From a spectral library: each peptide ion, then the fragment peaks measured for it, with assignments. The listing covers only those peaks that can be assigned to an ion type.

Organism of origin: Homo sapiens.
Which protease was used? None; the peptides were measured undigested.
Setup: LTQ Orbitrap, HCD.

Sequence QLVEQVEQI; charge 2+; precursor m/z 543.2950
(132.102, 713) "y1"
(201.123, 38) "VE-CO internal"
(214.154, 157) "a2"
(224.139, 49) "b2-H2O"
(225.123, 64) "b2-NH3"
(228.134, 70) "QV internal"
(229.117, 250) "VE internal"
(240.097, 675) "EQ-H2O internal"
(242.149, 994) "b2"
(243.133, 808) "y2-NH3"
(258.107, 421) "EQ internal"
(260.159, 505) "y2"
(323.207, 68) "b3-H2O"
(324.190, 179) "b3-NH3"
(339.165, 183) "VEQ-H2O internal"
(341.217, 306) "b3"
(357.176, 461) "VEQ internal"
(371.191, 155) "y3-H2O"
(372.175, 277) "y3-NH3"
(389.201, 106) "y3"
(442.264, 34) "a4"
(452.249, 208) "b4-H2O"
(453.230, 169) "b4-NH3"
(456.244, 86) "VEQV internal"
(470.259, 355) "b4"
(485.232, 97) "QVEQ internal"
(486.216, 75) "EQVE internal"
(580.307, 417) "b5-H2O"
(581.290, 336) "b5-NH3"
(598.318, 999) "b5"
(616.331, 38) "y5"
(669.392, 115) "a6"
(679.376, 337) "b6-H2O"
(680.360, 487) "b6-NH3"
(697.386, 867) "b6"
(727.357, 106) "y6-H2O"
(798.431, 41) "a7"
(808.417, 292) "b7-H2O"
(826.427, 496) "b7"
(936.477, 152) "b8-H2O"
(954.494, 316) "b8"
Estimated confidence: 99%

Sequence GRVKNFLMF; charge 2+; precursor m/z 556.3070
(120.080, 264) "immonium F"
(166.086, 234) "y1"
(214.129, 76) "b2"
(297.125, 620) "y2"
(351.704, 110) "b6++"
(375.201, 80) "NFL internal"
(399.732, 219) "b7-NH3++"
(408.246, 402) "b7++"
(441.291, 164) "b4"
(465.254, 183) "b8-NH3++"
(473.767, 586) "b8++"
(547.794, 65) "prec-NH3++"
(674.407, 96) "a6"
(702.401, 315) "b6"
(787.493, 264) "a7"
(815.486, 999) "b7"
(946.526, 190) "b8"
Estimated confidence: 99%

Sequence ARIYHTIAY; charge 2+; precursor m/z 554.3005
(136.075, 159) "immonium Y"
(182.080, 110) "y1"
(253.117, 145) "y2"
(321.177, 245) "b5++"
(362.697, 408) "b6-H2O++"
(371.702, 999) "b6++"
(419.239, 407) "b7-H2O++"
(428.244, 339) "b7++"
(454.756, 147) "b8-H2O++"
(463.763, 449) "b8++"
(504.294, 62) "b4"
(545.296, 291) "prec-H2O++"
(641.351, 246) "b5"
(724.387, 139) "b6-H2O"
(742.398, 260) "b6"
(827.488, 77) "a7"
(855.481, 93) "b7"
Estimated confidence: 98%